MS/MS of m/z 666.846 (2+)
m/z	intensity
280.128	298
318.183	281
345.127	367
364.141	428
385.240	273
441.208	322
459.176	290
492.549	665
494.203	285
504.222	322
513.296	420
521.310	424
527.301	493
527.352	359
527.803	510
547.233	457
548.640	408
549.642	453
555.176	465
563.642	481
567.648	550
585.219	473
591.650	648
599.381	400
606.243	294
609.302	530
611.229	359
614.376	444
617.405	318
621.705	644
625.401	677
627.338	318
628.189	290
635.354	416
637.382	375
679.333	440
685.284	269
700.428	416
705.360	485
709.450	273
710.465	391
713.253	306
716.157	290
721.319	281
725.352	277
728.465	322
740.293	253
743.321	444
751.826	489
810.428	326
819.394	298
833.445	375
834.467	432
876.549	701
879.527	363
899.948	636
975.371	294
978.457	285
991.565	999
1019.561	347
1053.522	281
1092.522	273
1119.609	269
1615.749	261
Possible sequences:
#1 DVEDFLSPLLGK [90%]
Mods: none
Molecular formula: C61H97N13O20
Monoisotopic mass: 1331.6973 Da
Bond coverage: 4 of 11
Fragment matches:
* 459.176 = b4
* 527.352 = y5
* 606.243 = b5
* 614.376 = y6
* 709.450 = y7-H2O

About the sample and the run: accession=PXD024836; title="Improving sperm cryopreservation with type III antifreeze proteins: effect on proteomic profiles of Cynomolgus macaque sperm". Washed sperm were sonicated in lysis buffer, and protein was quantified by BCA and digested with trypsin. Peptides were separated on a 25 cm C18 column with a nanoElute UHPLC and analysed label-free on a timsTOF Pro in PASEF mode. Enzymatic digestion was performed using trypsin. MS instrument: timsTOF Pro.